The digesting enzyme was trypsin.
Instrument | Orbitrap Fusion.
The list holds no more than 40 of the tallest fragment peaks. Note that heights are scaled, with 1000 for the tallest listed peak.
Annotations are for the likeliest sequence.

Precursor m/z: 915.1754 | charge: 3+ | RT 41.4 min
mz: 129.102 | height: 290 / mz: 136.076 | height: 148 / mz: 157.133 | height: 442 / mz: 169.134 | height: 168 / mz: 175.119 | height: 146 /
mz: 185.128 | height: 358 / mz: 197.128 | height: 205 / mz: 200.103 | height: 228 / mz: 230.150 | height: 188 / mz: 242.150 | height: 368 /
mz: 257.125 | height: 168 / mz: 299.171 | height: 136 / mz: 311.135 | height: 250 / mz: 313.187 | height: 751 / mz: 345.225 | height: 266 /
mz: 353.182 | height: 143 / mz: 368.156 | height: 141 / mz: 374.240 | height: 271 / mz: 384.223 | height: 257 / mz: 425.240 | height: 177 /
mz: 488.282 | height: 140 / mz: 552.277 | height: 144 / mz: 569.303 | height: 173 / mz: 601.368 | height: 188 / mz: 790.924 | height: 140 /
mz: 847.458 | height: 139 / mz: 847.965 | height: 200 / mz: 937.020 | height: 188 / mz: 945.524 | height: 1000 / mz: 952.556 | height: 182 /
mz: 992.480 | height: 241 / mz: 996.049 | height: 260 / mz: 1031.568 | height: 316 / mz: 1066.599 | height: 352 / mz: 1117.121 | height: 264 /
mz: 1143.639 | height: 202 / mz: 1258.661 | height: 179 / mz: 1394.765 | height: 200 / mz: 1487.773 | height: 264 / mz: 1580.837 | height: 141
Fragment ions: y1-H2O at 129.102; a2 at 157.133; int(PV-CO) at 169.134; b2 at 185.128; int(PV) at 197.128; int(QA) at 200.103; int(LQ) at 242.150; int(AQG) at 257.125; int(QGI) at 299.171; b3 at 313.187; y4 at 374.240; b4 at 384.223; int(PVID) at 425.240; y5 at 488.282; b6-NH3 at 552.277; b6 at 569.303; y6 at 601.368; y15++ at 790.924; y16++ at 847.458; y16++ isotope at 847.965; y18-NH3++ at 937.020; y18++ at 945.524; y9 at 952.556; y19++ at 996.049; y20++ at 1031.568; y10 at 1066.599; y13 at 1394.765; y15 at 1580.837
Peptide: ALQAQGIATPVIDASQLNHTILNGGLK (firm)
Theoretical neutral mass: 2742.5028 Da
Explained intensity: 76%
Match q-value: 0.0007
Stretches of unproven order: A1-L2, Q5-G6, P10-V11, D13-A14, S15-L17, H19-I21, G24-K27